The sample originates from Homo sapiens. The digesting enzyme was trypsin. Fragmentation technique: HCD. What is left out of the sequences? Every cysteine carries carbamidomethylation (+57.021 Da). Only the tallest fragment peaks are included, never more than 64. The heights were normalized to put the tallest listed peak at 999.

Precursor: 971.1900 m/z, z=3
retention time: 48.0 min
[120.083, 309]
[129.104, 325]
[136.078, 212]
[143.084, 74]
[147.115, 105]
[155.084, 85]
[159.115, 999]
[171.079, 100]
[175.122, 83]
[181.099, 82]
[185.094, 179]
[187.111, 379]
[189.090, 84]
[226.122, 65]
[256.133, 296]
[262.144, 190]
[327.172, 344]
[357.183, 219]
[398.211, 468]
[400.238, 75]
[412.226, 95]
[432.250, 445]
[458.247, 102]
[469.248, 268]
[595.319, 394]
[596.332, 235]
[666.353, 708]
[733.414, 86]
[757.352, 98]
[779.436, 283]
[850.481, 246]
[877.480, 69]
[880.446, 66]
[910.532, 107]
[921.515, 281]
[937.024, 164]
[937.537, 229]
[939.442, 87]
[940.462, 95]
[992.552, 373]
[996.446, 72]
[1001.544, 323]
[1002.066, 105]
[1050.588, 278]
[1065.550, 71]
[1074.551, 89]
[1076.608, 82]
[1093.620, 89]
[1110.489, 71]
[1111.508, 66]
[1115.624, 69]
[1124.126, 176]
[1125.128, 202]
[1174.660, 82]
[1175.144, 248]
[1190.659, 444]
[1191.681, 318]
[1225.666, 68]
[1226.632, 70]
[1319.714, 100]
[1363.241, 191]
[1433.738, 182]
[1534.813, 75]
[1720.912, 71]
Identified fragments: y1 (147.115), y2 (262.144), y4 (432.250), y5 (595.319), y6 (666.353), y7 (779.436), y8 (850.481), y9 (921.515), y10 (992.552), y11 (1093.620), y12 (1190.659), y13 (1319.714), y14 (1433.738), y1-H2O (129.104), internal INE (357.183), internal PTAAA (412.226), imm. Y (136.078)
First choice: [+42.0106]-DAGQISGLNVLRVINEPTAAALAYGLDK
Match confidence: probable, 90%
Other contenders: nothing close
Mods: acetylation on the N-terminus | Mass error: +1.1 ppm | Explained intensity: 37% | Bonds covered: 13 of 27 | Protein match: Stress-70 protein, mitochondrial (HSPA9, P38646) | Species: Homo sapiens | Measured neutral mass: 2910.548 Da | Order not shown by the fragments: D1-I14, G25-L26